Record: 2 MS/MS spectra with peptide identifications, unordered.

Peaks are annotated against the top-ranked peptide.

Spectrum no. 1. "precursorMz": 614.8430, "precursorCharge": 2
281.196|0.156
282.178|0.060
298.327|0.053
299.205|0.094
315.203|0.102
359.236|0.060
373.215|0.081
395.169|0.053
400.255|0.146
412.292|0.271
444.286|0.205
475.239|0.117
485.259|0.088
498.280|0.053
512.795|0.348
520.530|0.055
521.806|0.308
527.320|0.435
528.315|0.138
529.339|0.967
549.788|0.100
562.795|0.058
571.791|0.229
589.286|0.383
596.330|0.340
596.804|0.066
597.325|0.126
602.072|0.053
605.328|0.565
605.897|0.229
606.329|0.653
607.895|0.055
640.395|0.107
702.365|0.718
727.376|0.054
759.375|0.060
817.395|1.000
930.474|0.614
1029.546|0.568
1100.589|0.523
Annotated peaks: 475.239: y3+, 589.286: y4+, 702.365: y5+, 817.395: y6+, 930.474: y7+, 1029.546: y8+, 1100.589: y9+, 299.205: b3+, 412.292: b4+, 527.320: b5+, 640.395: b6+, 512.795: b9++, 281.196: b3-H2O+, 282.178: b3-NH3+, 606.329: p-NH3++, 498.280: int. LNNR
What it could be:
1) KAVIDLNNRW [very strong]
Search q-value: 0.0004

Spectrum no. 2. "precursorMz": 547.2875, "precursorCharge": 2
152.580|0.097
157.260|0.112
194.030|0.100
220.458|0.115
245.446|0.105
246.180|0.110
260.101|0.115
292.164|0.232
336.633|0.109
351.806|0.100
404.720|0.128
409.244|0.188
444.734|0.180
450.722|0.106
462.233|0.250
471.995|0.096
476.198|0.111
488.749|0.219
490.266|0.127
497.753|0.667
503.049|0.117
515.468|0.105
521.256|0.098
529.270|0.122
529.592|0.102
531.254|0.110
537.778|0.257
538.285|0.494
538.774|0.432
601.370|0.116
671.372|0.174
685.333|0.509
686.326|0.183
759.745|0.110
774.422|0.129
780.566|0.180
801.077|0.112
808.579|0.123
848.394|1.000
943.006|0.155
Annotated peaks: 246.180: y2+, 409.244: y3+, 671.372: y5+, 404.720: y6++, 462.233: y7++, 685.333: b6+, 848.394: b7+, 488.749: b8++, 538.285: p-H2O++, 538.774: p-NH3++, 292.164: int. YK
What it could be:
1) GLDHYVYKV [strong]
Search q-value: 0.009

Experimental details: Biological source: Homo sapiens. The study profiles HLA class I and class II (HLA-DR) ligandomes of primary acute myeloid leukemia tumor samples and two AML cell lines to look for endogenous neoantigens from recurrent shared mutations such as NPM1. Thirteen patient PBMC samples were each measured three times with complementary acquisition methods on an Orbitrap Elite, and the cell lines were measured on a Fusion Lumos. The sample: material: peripheral blood mononuclear cells; clinical group: acute myeloid leukemia; extract: HLA-bound peptides (immunoprecipitation). The peptides were measured without protease digestion. The method of fragmentation was CID.